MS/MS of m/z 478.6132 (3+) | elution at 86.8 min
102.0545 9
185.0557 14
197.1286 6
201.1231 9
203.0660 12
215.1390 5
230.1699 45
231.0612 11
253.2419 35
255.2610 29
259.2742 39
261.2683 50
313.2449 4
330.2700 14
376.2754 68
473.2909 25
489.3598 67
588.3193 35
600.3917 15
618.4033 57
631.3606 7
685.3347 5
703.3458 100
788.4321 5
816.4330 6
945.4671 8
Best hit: DDK[TMT6plex]DLEIK[TMT6plex], 99%
Formula: C57[13C]8H110N12[15N]2O21 | Error: -0.1 ppm | Explained intensity: 69% | Neutral mass: 1432.818 Da
Peak annotations:
376.2754	y1
489.3598	y2
618.4033	y3
231.0612	b2
588.3193	b3
703.3458	b4
816.4330	b5
945.4671	b6
600.3917	y3-H2O
685.3347	b4-H2O
203.0660	a2
788.4321	a5
473.2909	internal DK[TMT6plex]
102.0545	E immonium
230.1699	intact tag

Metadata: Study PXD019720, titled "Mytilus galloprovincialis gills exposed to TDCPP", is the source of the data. In terms of species, the sample is from Mytilus galloprovincialis. Recorded for this sample: run type: fraction series; material: gills; mixed conditions: control, solvent control (acetone) and TDCPP 10 µg/L at 7 and 28 days; extract: high pH reversed-phase peptide fraction; fraction: fraction 1. Digested with trypsin. These spectra were measured on LTQ Orbitrap Elite.